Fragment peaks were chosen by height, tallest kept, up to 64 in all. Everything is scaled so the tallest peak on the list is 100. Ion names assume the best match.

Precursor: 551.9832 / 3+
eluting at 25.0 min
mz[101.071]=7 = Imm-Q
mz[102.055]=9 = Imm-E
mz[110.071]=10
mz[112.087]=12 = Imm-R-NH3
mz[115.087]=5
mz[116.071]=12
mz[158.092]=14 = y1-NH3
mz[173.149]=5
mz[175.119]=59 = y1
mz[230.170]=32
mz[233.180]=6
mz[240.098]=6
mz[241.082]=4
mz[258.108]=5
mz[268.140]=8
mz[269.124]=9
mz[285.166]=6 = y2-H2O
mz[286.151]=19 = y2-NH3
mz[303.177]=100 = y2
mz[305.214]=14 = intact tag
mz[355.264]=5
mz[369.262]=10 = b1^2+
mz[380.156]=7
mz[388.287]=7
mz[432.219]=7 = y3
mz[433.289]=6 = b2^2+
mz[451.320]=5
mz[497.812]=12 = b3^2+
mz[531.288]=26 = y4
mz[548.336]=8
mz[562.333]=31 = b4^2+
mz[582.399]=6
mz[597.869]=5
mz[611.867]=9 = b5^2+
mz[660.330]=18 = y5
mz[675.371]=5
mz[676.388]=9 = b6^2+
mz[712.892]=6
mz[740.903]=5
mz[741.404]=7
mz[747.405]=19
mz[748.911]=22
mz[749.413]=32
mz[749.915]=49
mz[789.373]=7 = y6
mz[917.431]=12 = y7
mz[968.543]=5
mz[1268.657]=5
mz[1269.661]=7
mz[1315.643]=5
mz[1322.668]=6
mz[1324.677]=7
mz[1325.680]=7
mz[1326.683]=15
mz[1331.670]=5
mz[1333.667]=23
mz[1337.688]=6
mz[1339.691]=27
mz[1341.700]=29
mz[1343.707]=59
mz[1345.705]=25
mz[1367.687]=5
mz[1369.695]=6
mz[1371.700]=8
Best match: [+304.2071]-K[+304.2071]QEEVEQR (confidence 99%)
Modified residues: a TMTpro tag on the N-terminus and a TMTpro tag on K1; Chemical formula: C58[13C]14H122N16[15N]4O23; Precursor error: -3.9 ppm; Share of listed intensity explained: 41%; Cleavages seen: 7 of 7; Organism: Homo sapiens; Neutral mass: 1652.928 Da; Order not shown by the fragments: none

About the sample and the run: Species sampled: Homo sapiens. Sample details: strain: PC3; fraction: 7. Cleavage enzyme: trypsin. MS/MS on Q Exactive, fragmentation by HCD.